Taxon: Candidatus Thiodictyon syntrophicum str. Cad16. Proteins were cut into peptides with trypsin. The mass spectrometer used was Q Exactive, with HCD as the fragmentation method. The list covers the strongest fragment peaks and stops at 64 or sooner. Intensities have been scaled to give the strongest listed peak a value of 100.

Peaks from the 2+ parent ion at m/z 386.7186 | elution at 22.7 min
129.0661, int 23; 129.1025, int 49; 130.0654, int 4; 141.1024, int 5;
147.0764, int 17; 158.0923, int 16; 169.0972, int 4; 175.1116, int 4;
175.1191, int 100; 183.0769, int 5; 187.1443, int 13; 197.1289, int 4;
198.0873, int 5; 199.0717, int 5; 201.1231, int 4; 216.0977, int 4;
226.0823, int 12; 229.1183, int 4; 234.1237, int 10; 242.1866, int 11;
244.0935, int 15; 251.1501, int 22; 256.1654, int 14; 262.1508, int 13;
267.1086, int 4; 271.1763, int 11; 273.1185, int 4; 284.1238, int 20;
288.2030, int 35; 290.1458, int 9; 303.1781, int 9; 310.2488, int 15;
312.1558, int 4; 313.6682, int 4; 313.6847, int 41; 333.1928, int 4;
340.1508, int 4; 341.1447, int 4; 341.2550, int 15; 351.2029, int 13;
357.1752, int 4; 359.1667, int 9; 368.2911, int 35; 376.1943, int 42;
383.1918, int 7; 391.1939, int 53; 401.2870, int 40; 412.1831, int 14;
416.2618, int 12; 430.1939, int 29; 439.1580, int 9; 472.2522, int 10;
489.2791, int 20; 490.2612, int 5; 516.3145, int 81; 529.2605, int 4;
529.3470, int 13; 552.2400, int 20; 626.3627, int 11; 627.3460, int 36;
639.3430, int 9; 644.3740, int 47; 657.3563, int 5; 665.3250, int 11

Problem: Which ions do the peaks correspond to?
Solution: y1 +R = 175.12 | y2 +L = 288.20 | y3 +L = 401.29 | y4 +D = 516.31 | y6 +AG = 644.37 | y7 2+ +G = 351.20 | b2 +AG = 129.07 | y1-NH3 = 158.09 | y2-NH3 = 271.18 | y6-H2O = 626.36 | y6-NH3 = 627.35 | y6-H2O 2+ = 313.68 | internal DL-CO = 201.12 | internal DL = 229.12 | internal AGD = 244.09 | internal AGDL = 357.18

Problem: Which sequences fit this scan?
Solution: AGAGDLLR
Conf.: almost certain, 99%

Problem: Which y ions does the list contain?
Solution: y1, y2, y3, y4, y6 and y7.

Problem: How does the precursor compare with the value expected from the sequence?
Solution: theoretical_mz=386.7192; error=-1.6 ppm.

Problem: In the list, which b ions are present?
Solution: b2.

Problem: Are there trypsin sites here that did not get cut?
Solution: None present.